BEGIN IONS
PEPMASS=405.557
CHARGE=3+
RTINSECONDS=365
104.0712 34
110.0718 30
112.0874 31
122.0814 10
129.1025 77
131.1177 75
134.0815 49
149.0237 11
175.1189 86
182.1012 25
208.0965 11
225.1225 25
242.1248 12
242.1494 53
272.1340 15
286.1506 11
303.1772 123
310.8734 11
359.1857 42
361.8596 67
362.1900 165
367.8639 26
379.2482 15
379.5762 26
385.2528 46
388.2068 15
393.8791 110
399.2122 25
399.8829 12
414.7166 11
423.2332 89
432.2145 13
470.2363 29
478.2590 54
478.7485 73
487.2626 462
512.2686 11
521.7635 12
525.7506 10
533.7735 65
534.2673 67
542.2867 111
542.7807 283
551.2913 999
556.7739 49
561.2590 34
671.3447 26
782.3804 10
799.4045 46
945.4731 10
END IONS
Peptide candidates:
* IQQKREEQR, 99%
Mods: none; Molecular formula: C49H87N19O17; Theoretical neutral mass: 1213.6527 Da; Source protein: Etoposide-induced protein 2.4 homolog (EI24, O14681)
Fragment matches:
112.0874: Imm-R-NH3
175.1189: y1
225.1225: b2-NH3
242.1494: b2
286.1506: y2-NH3
303.1772: y2
359.1857: y5²⁺
367.8639: y8³⁺
399.8829: precursor-NH3³⁺
414.7166: y6-NH3²⁺
423.2332: y6²⁺
478.2590: y7-H2O²⁺
478.7485: y7-NH3²⁺
487.2626: y7²⁺
512.2686: b8-NH3²⁺
542.2867: y8-H2O²⁺
542.7807: y8-NH3²⁺
551.2913: y8²⁺
561.2590: y4

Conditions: The sample was obtained from Homo sapiens. Sample details: strain: HCC1143; material: cells; extract: HLA class I bound peptides (immunoprecipitation); method: Q Exactive. Fragmentation type: HCD.